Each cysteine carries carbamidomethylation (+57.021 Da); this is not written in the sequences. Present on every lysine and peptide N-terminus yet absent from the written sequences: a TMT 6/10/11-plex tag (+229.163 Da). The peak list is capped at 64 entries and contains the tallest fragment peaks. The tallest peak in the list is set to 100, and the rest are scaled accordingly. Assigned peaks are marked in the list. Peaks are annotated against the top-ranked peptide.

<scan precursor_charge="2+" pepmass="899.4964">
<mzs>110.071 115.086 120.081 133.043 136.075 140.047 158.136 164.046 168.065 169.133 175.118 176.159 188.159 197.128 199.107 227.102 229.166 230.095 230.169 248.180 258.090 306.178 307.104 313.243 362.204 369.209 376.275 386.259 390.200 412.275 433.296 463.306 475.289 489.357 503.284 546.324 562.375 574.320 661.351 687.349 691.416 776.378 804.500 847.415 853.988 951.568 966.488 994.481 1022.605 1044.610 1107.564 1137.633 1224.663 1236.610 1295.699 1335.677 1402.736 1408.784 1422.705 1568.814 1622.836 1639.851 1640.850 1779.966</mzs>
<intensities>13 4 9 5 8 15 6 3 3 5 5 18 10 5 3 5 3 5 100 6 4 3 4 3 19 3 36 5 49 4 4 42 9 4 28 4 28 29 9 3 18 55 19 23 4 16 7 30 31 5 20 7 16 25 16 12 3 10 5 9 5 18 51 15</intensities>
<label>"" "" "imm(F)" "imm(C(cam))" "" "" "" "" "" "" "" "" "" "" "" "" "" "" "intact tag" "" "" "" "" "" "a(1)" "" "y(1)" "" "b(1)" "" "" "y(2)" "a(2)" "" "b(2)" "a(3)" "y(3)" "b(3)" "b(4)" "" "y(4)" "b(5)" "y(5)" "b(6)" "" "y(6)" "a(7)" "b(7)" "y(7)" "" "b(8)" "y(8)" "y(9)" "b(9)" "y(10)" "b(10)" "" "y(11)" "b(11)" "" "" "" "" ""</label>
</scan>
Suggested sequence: CLASDAFLEVSK
Assignment confidence: confident
Mods: only the fixed ones; Chemical formula: C74[13C]8H134N16[15N]2O24S; Explained intensity: 72%; Bond coverage: 11 of 11; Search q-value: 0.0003; Protein match: BTB domain-containing protein (NEMVEDRAFT_v1g110745, A7SAC2); Neutral mass: 1796.978 Da; Residues whose order the peaks leave open: none

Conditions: Sample organism: Nematostella vectensis. The sample: material: decellularized mesoglea (extracellular matrix). Digestion: trypsin. Instrument used: Q Exactive.